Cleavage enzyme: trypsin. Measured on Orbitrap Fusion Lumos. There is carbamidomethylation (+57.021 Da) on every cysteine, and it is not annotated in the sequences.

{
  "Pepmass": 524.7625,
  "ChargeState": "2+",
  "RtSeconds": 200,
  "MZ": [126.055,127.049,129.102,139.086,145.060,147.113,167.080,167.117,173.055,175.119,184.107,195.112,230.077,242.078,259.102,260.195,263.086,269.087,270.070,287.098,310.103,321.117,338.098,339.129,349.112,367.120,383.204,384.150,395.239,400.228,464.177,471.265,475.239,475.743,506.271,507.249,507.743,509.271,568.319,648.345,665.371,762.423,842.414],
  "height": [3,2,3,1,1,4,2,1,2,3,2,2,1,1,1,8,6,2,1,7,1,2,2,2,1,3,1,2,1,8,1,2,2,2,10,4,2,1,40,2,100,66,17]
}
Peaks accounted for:
175.119,y1 +R
400.228,y3 +PQ
471.265,y4 +A
568.319,y5 +P
665.371,y6 +P
762.423,y7 +P
173.055,b2 +GD
287.098,b3 +N
384.150,b4 +P
383.204,y3-17
648.345,y6-17
269.087,b3-18
270.070,b3-17
367.120,b4-17
464.177,b5-17
145.060,a2
259.102,a3
167.117,internal PP-28
195.112,internal PP
230.077,internal DN
Peptide: GDNPPPAPQR
Confidence: 0.99
Other possibilities: nothing close
Modifications: none
Formula: C44H69N15O15
Explained intensity: 76%
Observed mass: 1047.510 Da
Stretches of unproven order: G1-D2, P8-Q9